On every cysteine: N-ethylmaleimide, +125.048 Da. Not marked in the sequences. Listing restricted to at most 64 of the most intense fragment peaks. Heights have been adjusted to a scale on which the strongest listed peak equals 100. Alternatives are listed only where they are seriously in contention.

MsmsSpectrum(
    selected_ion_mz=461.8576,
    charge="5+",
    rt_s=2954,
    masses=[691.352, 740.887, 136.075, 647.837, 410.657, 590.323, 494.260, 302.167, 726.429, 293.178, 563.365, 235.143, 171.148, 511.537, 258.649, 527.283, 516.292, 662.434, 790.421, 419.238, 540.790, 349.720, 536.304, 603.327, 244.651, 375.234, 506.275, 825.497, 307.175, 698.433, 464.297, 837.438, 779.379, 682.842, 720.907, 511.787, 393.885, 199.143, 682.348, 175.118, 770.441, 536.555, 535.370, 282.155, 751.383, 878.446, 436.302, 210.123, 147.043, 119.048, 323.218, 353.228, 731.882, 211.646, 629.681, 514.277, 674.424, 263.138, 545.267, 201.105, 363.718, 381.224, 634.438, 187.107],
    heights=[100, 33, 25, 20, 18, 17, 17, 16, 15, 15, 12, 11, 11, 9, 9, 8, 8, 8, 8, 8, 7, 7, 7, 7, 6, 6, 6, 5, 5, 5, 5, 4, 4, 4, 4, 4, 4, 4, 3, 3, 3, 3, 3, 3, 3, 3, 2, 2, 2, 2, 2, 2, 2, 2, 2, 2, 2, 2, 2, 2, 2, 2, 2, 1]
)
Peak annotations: 136.075: immonium Y, 171.148: internal VV-CO, 175.118: y1, 187.107: internal VS, 199.143: internal VV, 210.123: b3++, 235.143: a2, 258.649: b4++, 263.138: b2, 302.167: y5++, 307.175: b5++, 353.228: internal VRP, 363.718: b6++, 375.234: y3, 393.885: y10+++, 419.238: b3, 464.297: internal RPPI, 494.260: y13+++, 506.275: y4, 516.292: b4, 527.283: y14+++, 540.790: y9++, 590.323: y10++, 603.327: y5, 629.681: y17+++, 647.837: y11++, 682.348: y12-H2O++, 682.842: y12-NH3++, 691.352: y12++, 698.433: a6, 726.429: b6, 731.882: y13-H2O++, 740.887: y13++, 790.421: y14++, 825.497: b7, 837.438: y7
Leading candidate: YVRPPIVVSDVSRPHPMTVR
Certainty: 99%
Modifications: none; Elemental formula: C103H169N31O27S; Explained intensity: 75%; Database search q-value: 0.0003; Measured neutral mass: 2304.252 Da

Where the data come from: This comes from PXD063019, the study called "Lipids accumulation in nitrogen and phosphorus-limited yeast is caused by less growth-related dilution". Species in the dataset: Yarrowia lipolytica and Rhodotorula toruloides. The sample: strain: IFO0880; material: cells; method: label-free data-dependent acquisition, Orbitrap Fusion Lumos. Proteins were cut into peptides with trypsin. Dissociation method: HCD.